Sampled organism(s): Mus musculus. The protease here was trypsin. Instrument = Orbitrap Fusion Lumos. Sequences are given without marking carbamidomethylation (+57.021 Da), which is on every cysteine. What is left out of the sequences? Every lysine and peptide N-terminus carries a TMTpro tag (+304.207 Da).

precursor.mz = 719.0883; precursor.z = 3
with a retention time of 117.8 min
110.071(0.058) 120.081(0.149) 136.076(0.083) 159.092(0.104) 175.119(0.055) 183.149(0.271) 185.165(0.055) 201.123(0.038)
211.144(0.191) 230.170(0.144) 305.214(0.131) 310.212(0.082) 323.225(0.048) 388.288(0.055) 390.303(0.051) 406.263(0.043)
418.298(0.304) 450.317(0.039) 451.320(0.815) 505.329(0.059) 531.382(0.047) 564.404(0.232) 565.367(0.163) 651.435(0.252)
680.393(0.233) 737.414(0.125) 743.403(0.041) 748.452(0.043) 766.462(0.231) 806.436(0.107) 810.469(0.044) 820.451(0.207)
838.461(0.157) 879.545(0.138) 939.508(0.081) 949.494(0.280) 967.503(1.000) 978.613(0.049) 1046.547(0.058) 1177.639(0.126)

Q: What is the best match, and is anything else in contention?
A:
1. LFDGTEPIVLDSLK (99%)

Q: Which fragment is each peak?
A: 967.503 = b6, 451.320 = y1, 418.298 = b1, 949.494 = b6-H2O, 183.149 = int(PI-CO), 651.435 = y3, 680.393 = b3, 564.404 = y2, 766.462 = y4, 820.451 = b5-H2O, 211.144 = int(PI), 565.367 = b2, 838.461 = b5, 120.081 = immonium F, 879.545 = y5, 305.214 = tag ion, 1177.639 = b8, 737.414 = b4, 310.212 = int(PIV), 939.508 = a6, 1046.547 = b7-H2O, 390.303 = a1, 978.613 = y6, 810.469 = a5, 748.452 = y4-H2O, 201.123 = int(SL)

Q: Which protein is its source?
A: BTB/POZ domain-containing protein KCTD1 (Kctd1, Q5M956), residues 59 to 72.